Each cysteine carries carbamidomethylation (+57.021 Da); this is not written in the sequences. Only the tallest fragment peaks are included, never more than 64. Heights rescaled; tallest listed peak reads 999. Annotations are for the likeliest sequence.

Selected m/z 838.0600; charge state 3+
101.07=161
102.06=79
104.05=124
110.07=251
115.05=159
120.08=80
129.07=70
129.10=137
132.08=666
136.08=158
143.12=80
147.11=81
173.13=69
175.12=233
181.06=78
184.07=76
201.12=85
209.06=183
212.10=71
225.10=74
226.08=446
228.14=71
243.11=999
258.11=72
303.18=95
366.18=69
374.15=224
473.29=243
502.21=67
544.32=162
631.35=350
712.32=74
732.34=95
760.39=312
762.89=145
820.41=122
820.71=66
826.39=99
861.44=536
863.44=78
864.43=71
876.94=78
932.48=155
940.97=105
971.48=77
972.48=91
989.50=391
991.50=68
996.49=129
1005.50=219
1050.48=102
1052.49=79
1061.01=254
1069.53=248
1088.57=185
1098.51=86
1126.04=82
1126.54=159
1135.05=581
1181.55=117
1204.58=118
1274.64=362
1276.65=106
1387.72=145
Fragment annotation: 175.12: y1, 303.18: y2, 473.29: y4, 544.32: y5, 631.35: y6, 760.39: y7, 861.44: y8, 989.50: y9, 1088.57: y10, 1274.64: y12, 1387.72: y13, 762.89: y14²⁺, 820.41: y15²⁺, 876.94: y16²⁺, 940.97: y17²⁺, 1005.50: y18²⁺, 1069.53: y19²⁺, 1135.05: y20²⁺, 243.11: b2, 374.15: b3, 502.21: b4, 712.32: b12²⁺, 971.48: y9-H2O, 972.48: y9-NH3, 932.48: y17-NH3²⁺, 996.49: y18-H2O²⁺, 1061.01: y19-NH3²⁺, 1126.04: y20-H2O²⁺, 1126.54: y20-NH3²⁺, 225.10: b2-H2O, 226.08: b2-NH3, 129.07: int. AG, 228.14: int. VQ, 258.11: int. QE, 366.18: int. LDH, 101.07: Imm-Q, 102.06: Imm-E, 104.05: Imm-M, 110.07: Imm-H
Top hit: NQMQEQLDHLGEVQTESAGIQR selected as M+1
Est. probability: 90%
Modified residues: none; Molecular formula: C102H167N33O39S; Monoisotopic mass: 2510.1820 Da; Cleavages seen: 18 of 21; Protein: Pleckstrin homology domain-containing family A member 5 (PLEKHA5, Q9HAU0); Position in protein: 734-755; Protein's organism: Homo sapiens

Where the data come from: In terms of species, the sample is from Homo sapiens. Experimental condition: material: cells; extract: HLA class I bound peptides (immunoprecipitation); fraction: SCX fraction 2. The fragmentation method was HCD.